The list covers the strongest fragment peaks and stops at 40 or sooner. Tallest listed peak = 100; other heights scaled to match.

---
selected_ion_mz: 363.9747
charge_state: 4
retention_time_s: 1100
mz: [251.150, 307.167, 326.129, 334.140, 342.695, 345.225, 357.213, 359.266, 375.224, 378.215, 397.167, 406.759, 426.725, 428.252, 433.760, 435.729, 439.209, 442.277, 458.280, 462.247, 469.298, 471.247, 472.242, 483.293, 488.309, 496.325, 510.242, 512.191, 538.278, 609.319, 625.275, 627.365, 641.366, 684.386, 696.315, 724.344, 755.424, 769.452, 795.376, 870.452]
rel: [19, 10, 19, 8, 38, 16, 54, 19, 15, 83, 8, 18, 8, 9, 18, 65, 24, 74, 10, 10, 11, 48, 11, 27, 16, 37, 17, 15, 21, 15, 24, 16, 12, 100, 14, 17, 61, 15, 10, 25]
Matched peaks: 357.213 (y3-H2O) | 375.224 (y3) | 406.759 (y7++) | 428.252 (b4) | 433.760 (b8++) | 483.293 (b9++) | 488.309 (y4) | 627.365 (y11++) | 641.366 (b6) | 769.452 (b7)
Candidates, best first:
  KALDNVKPVLEVK | secure
PTMs: none | Elemental formula: C66H117N17O19 | Monoisotopic mass: 1451.8712 Da | Explained intensity: 19% | Source protein: Small ribosomal subunit protein uS7 (rpsG, Q1D778) | Residues: 64-76 | Protein's organism: Myxococcus xanthus | Residues the ladder does not order: K1-A2, L3-D4, N5-V6, E11-K13
Probable co-eluting peptide: FADAGMHLVK, 3+, precursor 363.52. Ions: 334.140 (b3) | 359.266 (y3) | 496.325 (y4) | 684.386 (y6) | 755.424 (y7) | 870.452 (y8)

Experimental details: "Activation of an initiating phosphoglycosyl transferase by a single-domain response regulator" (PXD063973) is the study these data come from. In terms of species, the sample is from Myxococcus xanthus DK 1622. The peptides come from proteins digested with trypsin. Tandem mass spectra were obtained on Orbitrap Exploris 480 by means of HCD fragmentation.